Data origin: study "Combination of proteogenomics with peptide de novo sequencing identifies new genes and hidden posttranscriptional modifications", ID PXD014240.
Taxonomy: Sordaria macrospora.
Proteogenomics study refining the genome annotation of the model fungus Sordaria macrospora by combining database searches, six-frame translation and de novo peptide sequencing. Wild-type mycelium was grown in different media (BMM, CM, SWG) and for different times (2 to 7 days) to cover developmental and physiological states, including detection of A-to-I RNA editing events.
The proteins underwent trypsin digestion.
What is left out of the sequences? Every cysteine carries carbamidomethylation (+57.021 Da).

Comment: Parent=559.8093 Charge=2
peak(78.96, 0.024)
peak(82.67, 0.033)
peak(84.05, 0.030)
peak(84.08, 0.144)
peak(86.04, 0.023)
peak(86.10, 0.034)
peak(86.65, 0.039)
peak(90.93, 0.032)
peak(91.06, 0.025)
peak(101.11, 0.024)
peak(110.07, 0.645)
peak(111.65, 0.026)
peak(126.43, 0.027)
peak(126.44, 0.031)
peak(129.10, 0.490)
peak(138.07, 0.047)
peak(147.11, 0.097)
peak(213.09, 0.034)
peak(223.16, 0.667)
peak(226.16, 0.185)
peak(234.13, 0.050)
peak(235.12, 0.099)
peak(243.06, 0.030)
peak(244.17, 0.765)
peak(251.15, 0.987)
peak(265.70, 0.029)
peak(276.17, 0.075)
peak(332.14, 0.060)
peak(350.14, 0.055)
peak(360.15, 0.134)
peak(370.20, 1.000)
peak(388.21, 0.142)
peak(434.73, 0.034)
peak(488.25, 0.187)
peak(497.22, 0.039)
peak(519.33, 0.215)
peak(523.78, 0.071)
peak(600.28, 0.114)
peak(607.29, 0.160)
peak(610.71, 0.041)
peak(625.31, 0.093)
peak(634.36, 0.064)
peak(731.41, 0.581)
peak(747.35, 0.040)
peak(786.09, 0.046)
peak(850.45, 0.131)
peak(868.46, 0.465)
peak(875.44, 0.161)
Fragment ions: y1 (147.11), y2 (244.17), y4 (519.33), y5 (634.36), y6 (731.41), y7 (868.46), y7^2+ (434.73), b2 (251.15), b3 (388.21), b5 (600.28), b6 (747.35), b7 (875.44), y1-H2O (129.10), y2-H2O (226.16), y7-H2O (850.45), b3-H2O (370.20), b4-H2O^2+ (234.13), a2 (223.16), int. PD (213.09), int. HP (235.12), int. FK (276.17), int. HPD (350.14), int. PDF (360.15), int. PDFK (488.25), immonium K-NH3 (84.08), immonium L/I (86.10), immonium K (101.11), immonium H (110.07)
Candidate peptides:
* HLHPDFKPK (prob. 0.99)
PTMs: none | Molecular formula: C53H79N15O12 | Monoisotopic mass: 1117.6033 Da | Mass error: +0.7 ppm | Cleavages seen: 7 of 8 | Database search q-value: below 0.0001 | Taxon: Sordaria macrospora | Measured neutral mass: 1117.604 Da | Order not shown by the fragments: H1-L2